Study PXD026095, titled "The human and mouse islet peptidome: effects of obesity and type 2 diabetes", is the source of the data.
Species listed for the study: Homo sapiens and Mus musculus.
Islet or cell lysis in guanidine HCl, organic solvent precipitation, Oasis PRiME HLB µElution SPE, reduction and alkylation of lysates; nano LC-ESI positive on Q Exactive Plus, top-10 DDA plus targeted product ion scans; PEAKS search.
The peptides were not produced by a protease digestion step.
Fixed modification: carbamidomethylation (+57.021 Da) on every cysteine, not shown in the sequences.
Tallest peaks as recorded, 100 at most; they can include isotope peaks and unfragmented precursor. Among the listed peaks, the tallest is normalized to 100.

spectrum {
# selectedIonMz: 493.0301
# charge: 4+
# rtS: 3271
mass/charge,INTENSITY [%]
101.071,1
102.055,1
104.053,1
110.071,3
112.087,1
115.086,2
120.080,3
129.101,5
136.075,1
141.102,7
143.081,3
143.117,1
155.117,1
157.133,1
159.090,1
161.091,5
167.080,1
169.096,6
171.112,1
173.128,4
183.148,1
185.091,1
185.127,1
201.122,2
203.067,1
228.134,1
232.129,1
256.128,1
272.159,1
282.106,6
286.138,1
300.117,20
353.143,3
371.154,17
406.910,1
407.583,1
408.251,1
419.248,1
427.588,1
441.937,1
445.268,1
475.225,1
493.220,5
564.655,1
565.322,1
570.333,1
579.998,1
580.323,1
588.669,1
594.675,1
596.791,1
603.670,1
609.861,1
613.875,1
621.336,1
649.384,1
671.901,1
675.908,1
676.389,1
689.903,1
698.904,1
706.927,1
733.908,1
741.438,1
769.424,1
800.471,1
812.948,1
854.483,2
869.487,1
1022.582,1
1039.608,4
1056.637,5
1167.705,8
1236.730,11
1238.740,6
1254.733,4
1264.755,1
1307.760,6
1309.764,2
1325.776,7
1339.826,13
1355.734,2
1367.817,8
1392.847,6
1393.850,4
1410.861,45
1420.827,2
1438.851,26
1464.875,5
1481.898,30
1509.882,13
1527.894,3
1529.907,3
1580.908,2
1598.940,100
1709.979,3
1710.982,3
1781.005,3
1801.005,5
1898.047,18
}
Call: APSDPRLRQFLQKSLAAA (fairly confident)
Formula: C87H145N27O25
Share of listed intensity explained: 42%
Cleavages seen: 8 of 17
Peak identities: 161.091 y2 +AA, 232.129 y3 +A, 1598.940 y14, 1801.005 y16 +SD, 1898.047 y17 +P, 169.096 b2 +AP, 256.128 b3 +S, 371.154 b4 +D, 769.424 b13²⁺, 812.948 b14²⁺ +S, 869.487 b15²⁺ +L, 579.998 b15³⁺, 603.670 b16³⁺ +A, 143.081 y2-H2O, 272.159 y6-NH3²⁺, 353.143 b4-H2O, 141.102 a2, 228.134 a3, 282.106 int PSD-H2O, 300.117 int PSD, 101.071 imm Q, 112.087 imm R-NH3, 120.080 imm F